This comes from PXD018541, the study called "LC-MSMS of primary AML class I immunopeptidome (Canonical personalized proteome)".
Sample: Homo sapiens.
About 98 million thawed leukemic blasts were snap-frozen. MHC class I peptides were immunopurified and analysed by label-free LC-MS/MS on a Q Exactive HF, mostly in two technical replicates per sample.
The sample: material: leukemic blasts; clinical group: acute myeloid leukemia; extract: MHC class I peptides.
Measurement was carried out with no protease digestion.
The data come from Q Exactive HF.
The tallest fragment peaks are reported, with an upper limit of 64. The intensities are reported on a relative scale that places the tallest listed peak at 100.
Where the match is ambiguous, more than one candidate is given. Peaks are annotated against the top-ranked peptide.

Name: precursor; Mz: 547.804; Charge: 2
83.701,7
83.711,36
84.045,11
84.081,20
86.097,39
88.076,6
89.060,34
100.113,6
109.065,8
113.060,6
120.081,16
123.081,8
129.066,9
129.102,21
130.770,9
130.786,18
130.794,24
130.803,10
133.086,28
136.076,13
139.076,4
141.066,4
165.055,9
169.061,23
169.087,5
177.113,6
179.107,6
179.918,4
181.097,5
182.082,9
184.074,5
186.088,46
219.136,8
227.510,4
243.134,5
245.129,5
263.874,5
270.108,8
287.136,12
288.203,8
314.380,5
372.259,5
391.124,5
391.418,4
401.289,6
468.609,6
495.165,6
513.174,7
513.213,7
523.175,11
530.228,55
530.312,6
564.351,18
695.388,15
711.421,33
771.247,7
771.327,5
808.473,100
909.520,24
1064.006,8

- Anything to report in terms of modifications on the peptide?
  No, none.

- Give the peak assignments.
  84.045	Imm-Q-NH3
86.097	Imm-L/I
120.081	Imm-F
136.076	Imm-Y
169.061	b2-NH3
186.088	b2
245.129	internal PF
270.108	b3-NH3
287.136	b3
288.203	y2
401.289	y3
564.351	y4
711.421	y5
808.473	y6
909.520	y7

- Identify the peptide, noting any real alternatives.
    GQTPFYIRI (near certain)

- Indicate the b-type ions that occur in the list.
  b2 and b3.

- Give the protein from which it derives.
  Large ribosomal subunit protein uL15m (MRPL15, Q9P015), residues 70 to 78.

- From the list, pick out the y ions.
  y2, y3, y4, y5, y6 and y7.

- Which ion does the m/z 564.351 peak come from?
  The ion observed at m/z 564.351 is y4. It represents the last 4 residues (YIRI), charge 1+.